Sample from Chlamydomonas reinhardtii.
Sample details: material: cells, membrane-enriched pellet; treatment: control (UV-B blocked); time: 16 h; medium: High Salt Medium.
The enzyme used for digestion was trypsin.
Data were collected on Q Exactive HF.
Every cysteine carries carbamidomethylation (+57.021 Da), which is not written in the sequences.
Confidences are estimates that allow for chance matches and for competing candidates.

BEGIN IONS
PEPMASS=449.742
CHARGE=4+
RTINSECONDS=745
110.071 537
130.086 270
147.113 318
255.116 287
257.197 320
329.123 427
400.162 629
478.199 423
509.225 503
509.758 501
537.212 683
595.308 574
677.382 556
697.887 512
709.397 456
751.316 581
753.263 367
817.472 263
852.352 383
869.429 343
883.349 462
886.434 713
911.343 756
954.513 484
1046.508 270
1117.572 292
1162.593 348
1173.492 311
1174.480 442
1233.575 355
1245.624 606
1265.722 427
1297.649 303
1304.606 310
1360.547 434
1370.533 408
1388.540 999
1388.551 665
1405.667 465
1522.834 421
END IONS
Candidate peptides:
- LCGAEVRPVHSGTATLK (high, 90%)
Modified residues: only the fixed ones | Formula: C76H130N24O24S | Theoretical neutral mass: 1794.9411 Da | Matched intensity: 20% | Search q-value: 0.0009 | Source protein: Tryptophan synthase (CHLRE_03g161400v5, A8IFZ9) | Organism: Chlamydomonas reinhardtii | Precursor neutral mass: 1794.939 Da | Order not shown by the fragments: L1-C2, G3-A4, V6-H10, S11-L16
Fragment assignments: 110.071 [imm(H)], 130.086 [y1-NH3], 147.113 [y1], 677.382 [y7], 697.887 [y13(2+)], 1245.624 [b12-H2O], 1265.722 [y12], 1522.834 [y15]